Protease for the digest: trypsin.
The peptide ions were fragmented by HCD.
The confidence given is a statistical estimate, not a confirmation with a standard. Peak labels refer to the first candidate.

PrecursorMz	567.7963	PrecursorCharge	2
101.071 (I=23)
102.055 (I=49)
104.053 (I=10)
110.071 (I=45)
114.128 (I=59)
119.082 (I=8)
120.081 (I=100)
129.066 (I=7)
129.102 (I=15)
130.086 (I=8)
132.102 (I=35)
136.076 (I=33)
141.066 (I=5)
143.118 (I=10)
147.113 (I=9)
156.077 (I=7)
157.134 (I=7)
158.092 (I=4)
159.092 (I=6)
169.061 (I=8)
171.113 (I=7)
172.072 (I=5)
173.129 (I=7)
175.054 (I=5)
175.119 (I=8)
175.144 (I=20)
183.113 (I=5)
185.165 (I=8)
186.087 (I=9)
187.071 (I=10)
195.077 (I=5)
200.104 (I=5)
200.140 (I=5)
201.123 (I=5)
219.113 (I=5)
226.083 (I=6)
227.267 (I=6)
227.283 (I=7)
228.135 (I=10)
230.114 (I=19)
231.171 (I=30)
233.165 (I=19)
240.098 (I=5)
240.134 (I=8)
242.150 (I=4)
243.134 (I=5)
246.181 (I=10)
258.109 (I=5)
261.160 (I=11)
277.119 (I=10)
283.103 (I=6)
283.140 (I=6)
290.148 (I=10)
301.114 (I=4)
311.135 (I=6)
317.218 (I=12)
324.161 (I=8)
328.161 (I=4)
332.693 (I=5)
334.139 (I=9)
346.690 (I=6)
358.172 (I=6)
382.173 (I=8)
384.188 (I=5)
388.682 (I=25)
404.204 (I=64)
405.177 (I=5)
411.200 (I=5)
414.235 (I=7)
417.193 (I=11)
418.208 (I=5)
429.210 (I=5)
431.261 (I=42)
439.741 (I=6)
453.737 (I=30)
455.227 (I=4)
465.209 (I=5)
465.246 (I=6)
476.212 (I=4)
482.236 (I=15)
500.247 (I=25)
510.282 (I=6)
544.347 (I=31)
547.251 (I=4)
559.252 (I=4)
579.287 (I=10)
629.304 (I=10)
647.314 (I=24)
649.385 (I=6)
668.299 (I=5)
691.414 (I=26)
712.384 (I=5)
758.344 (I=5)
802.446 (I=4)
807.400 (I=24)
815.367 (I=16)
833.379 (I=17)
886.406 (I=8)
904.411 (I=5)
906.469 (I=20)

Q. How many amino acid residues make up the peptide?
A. It has 12 residues.

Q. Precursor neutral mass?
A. By the relation M = (m/z − 1.00728) × 2, M is 1133.578 Da.

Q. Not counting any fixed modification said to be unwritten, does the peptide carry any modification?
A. Modifications to report: none.

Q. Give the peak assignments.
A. y1+ +I at 132.102; y2+ +V at 231.171; b2+ +TQ at 230.114; b4+ +GA at 358.172; b5+ +A at 429.210; b6+ +A at 500.247; b7+ +F at 647.314; b9+ +EG at 833.379; b10+ +A at 904.411; b5-H2O+ at 411.200; b6-H2O+ at 482.236; b7-H2O+ at 629.304; b8-H2O+ at 758.344; b9-H2O+ at 815.367; b10-H2O+ at 886.406; int(GAA) at 200.104; int(GAV) at 228.135; int(EGA-H2O) at 240.098; int(EGA) at 258.109; int(AAF) at 290.148; int(QGAA) at 328.161; int(FEG) at 334.139; int(AFEG) at 405.177; imm(Q) at 101.071; imm(E) at 102.055; imm(F) at 120.081

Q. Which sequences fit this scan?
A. TQGAAAFEGAVI
P(correct): 99%
Could also be: -

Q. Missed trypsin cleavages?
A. No missed sites.

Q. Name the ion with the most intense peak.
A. m/z 120.081 represents imm(F), namely the immonium ion of phenylalanine.

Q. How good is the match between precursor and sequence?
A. Computed m/z 567.7931, giving +5.6 ppm error.

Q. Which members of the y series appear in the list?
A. y1 and y2.